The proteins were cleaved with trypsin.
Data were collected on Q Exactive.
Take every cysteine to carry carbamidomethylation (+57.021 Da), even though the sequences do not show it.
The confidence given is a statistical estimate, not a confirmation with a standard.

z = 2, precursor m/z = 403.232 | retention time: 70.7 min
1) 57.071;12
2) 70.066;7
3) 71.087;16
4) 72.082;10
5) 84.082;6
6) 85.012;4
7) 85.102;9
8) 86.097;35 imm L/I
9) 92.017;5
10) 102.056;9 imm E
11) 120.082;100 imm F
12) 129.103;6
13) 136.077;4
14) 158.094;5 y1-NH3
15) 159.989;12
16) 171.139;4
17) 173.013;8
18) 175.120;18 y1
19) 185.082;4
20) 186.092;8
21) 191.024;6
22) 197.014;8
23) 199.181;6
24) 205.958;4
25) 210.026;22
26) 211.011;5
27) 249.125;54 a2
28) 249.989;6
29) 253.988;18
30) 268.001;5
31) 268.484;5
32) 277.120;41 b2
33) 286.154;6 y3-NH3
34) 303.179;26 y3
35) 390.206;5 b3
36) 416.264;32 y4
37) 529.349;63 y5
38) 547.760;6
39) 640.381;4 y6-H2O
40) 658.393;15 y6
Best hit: FELIGAR, 99%
Formula: C37H60N10O10
Theoretical neutral mass: 804.4494 Da
Measured neutral mass: 804.449 Da
Stretches of unproven order: G5-A6